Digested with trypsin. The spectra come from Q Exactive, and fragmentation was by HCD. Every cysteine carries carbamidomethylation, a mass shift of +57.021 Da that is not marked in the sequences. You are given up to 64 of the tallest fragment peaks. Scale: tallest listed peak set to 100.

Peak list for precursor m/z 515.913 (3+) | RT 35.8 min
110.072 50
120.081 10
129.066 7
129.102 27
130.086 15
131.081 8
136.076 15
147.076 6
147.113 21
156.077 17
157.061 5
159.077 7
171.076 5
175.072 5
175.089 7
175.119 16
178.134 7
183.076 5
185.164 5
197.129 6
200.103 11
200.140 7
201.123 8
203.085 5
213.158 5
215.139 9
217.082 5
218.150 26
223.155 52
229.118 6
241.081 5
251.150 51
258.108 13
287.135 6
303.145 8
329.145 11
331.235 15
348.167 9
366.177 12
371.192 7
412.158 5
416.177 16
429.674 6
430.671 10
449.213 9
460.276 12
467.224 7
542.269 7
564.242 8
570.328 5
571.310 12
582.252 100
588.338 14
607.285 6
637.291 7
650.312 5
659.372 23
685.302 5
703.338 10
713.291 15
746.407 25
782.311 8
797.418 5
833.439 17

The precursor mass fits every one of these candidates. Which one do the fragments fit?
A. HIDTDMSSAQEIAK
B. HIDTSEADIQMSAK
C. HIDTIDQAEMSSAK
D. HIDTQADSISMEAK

Select A (HIDTDMSSAQEIAK).

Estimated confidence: 99%
Peak labels: [(147.113, "y1"), (218.150, "y2"), (331.235, "y3"), (460.276, "y4"), (588.338, "y5"), (659.372, "y6"), (746.407, "y7"), (833.439, "y8"), (251.150, "b2"), (366.177, "b3"), (467.224, "b4"), (582.252, "b5"), (713.291, "b6"), (129.102, "y1-H2O"), (130.086, "y1-NH3"), (200.140, "y2-H2O"), (201.123, "y2-NH3"), (570.328, "y5-H2O"), (571.310, "y5-NH3"), (348.167, "b3-H2O"), (449.213, "b4-H2O"), (564.242, "b5-H2O"), (782.311, "b7-H2O"), (223.155, "a2"), (685.302, "a6"), (131.081, "internal-SA-CO"), (147.076, "internal-SS-CO"), (157.061, "internal-SS-H2O"), (159.077, "internal-SA"), (175.072, "internal-SS"), (200.103, "internal-AQ"), (217.082, "internal-DT"), (229.118, "internal-ID"), (258.108, "internal-QE"), (287.135, "internal-SAQ"), (329.145, "internal-AQE"), (371.192, "internal-QEI"), (416.177, "internal-SAQE"), (110.072, "imm H")]